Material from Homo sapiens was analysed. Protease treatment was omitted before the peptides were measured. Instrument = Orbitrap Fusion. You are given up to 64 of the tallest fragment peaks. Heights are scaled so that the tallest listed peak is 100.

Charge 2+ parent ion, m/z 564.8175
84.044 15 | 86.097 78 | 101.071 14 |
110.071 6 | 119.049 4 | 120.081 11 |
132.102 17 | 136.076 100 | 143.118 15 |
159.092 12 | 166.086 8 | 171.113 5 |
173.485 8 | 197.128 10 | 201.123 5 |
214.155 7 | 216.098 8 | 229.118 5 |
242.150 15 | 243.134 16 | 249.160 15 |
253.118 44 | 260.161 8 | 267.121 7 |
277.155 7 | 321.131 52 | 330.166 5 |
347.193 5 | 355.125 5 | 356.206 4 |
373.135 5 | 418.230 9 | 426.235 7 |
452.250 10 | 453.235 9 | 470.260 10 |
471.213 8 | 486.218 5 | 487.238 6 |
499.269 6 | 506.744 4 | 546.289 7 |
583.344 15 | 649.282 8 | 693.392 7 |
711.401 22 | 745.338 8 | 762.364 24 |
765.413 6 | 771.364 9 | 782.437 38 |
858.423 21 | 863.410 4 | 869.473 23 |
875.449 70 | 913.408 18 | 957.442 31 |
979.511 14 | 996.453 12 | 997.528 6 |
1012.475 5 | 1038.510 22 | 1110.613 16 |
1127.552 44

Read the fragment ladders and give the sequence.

The precursor sits at m/z 564.8175 with charge 2+, so the neutral mass is 1127.620 Da.

y series | from C-terminus | start H2O + H+ (19.018):
y1 132.102: +113.084 = L/I
y2 260.161: +128.059 = Q
y3 347.193: +87.032 = S
y4 418.230: +71.037 = A
y5 546.289: +128.059 = Q
Interval from the last y ion to the full peptide (MH+): 582.34 = residues not identified by this step

b series, read from the N-terminus, starting from a proton (1.007):
b2 242.150: +241.143 = a gap, perhaps L/I + Q
b4 470.260: +228.110 = a gap, perhaps D + L/I, or E + V, or M + P
b5 583.344: +113.084 = L/I
b6 711.401: +128.057 = Q
b7 782.437: +71.036 = A
b8 869.473: +87.036 = S
b9 997.528: +128.055 = Q
Interval from the last b ion to the full peptide (MH+ less H2O): 113.09 = L/I

Reading, N- to C-terminus: [241.143][228.110]LQASQL (unresolved stretches are given as masses). Read L as L or I.

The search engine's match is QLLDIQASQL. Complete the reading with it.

241.143: QL, 241.143 by calculation
228.110: LD, 228.111 by calculation
Total: 1127.619 Da calculated, 1127.620 Da from the precursor.

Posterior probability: 99%
Fragment assignments: 86.097 Imm-L/I; 782.437 b7; 869.473 b8; 711.401 b6; 132.102 y1; 243.134 y2-NH3; 84.044 Imm-Q-NH3; 583.344 b5; 242.150 b2; 101.071 a1; 470.260 b4; 452.250 b4-H2O; 453.235 b4-NH3; 418.230 y4; 260.161 y2; 693.392 b6-H2O; 214.155 a2; 546.289 y5; 997.528 b9; 765.413 b7-NH3; 347.193 y3; 330.166 y3-NH3
Further peaks fit a co-eluting peptide: GLWFHPEEL (2+), giving 171.113 b2; 487.238 y4; 771.364 y6; 957.442 y7; 996.453 b8